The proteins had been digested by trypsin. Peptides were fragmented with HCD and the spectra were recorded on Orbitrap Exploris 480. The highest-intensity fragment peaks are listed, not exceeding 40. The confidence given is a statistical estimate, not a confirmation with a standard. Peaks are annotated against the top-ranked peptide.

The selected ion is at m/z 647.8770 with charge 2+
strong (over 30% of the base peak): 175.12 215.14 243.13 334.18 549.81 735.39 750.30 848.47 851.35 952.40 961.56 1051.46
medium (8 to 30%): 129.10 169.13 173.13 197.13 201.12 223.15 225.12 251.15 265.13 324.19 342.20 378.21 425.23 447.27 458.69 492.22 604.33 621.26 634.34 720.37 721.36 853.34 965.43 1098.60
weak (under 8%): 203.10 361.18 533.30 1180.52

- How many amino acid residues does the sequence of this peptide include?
  Peptide length = 12 residues.

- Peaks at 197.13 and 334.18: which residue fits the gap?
  The spacing comes out at 137.05. That corresponds to histidine (H), residue mass 137.06.

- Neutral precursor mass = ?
  Result 1293.739 Da; calc: (m/z − 1.00728) × 2.

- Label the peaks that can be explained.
  175.12 [y1]; 533.30 [y5]; 634.34 [y6]; 735.39 [y7]; 848.47 [y8]; 961.56 [y9]; 1098.60 [y10]; 549.81 [y10(2+)]; 197.13 [b2]; 334.18 [b3]; 447.27 [b4]; 169.13 [a2]

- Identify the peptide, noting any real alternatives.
  PVHILTTSATVR, probability 99%

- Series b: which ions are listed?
  b2, b3 and b4.

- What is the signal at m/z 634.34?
  The ion observed at m/z 634.34 is y6. It represents the last 6 residues (TSATVR), charge 1+.